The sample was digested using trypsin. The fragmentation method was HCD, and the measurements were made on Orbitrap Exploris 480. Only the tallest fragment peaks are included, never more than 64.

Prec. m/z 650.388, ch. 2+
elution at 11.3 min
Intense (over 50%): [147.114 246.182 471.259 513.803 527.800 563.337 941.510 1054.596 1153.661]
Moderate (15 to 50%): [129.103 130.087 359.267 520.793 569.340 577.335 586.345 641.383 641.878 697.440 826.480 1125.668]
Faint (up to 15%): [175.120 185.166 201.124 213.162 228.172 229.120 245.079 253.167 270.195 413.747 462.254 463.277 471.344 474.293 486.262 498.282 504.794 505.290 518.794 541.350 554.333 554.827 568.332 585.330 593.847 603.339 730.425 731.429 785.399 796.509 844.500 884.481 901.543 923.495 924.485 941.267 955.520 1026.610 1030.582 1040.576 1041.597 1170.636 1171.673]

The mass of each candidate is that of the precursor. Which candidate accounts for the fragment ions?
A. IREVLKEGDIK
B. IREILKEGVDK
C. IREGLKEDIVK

C.

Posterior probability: 99%
Peak identities: 147.114 -> y1, 246.182 -> y2, 359.267 -> y3, 474.293 -> y4, 603.339 -> y5, 731.429 -> y6, 901.543 -> y8, 1030.582 -> y9, 593.847 -> y10(2+), 270.195 -> b2, 569.340 -> b5, 697.440 -> b6, 826.480 -> b7, 413.747 -> b7(2+), 941.510 -> b8, 471.259 -> b8(2+), 1054.596 -> b9, 527.800 -> b9(2+), 1153.661 -> b10, 577.335 -> b10(2+), 129.103 -> y1-18, 130.087 -> y1-17, 228.172 -> y2-18, 585.330 -> y5-18, 253.167 -> b2-17, 923.495 -> b8-18, 924.485 -> b8-17, 462.254 -> b8-18(2+), 518.794 -> b9-18(2+), 568.332 -> b10-18(2+), 541.350 -> a5, 1125.668 -> a10, 641.383 -> parent-18(2+), 641.878 -> parent-17(2+), 185.166 -> internal-IV-28, 201.124 -> internal-DI-28, 213.162 -> internal-IV, 229.120 -> internal-DI, 245.079 -> internal-ED, 486.262 -> internal-LKED